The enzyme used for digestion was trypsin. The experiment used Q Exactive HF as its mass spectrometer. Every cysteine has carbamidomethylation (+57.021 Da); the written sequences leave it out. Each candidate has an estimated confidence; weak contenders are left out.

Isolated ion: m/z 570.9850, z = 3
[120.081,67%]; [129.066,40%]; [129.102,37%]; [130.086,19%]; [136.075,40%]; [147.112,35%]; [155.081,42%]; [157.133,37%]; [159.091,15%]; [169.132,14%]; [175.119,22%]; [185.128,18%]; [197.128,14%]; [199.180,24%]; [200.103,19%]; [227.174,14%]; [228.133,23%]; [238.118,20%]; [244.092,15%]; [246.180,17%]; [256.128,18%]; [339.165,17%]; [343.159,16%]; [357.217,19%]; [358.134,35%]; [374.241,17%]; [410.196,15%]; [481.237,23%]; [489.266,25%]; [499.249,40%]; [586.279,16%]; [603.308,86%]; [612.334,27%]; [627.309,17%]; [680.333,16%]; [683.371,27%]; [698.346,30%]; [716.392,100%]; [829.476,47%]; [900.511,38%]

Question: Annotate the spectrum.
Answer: 129.066 b2, 129.102 y1-H2O, 130.086 y1-NH3, 147.112 y1, 155.081 PG internal, 157.133 AL-CO internal, 185.128 AL internal, 199.180 LL-CO internal, 200.103 b3, 227.174 LL internal, 228.133 LN internal, 238.118 PGT-H2O internal, 244.092 DQ internal, 246.180 y2, 256.128 PGT internal, 343.159 LND internal, 358.134 NDQ internal, 374.241 y3, 489.266 y4, 499.249 PGTTAA internal, 586.279 y5-NH3, 603.308 y5, 627.309 b8, 680.333 b9-H2O, 698.346 b9, 716.392 y6, 829.476 y7, 900.511 y8

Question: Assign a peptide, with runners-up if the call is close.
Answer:
1. AGAPGTTAALALLNDQVK: very strong, 99%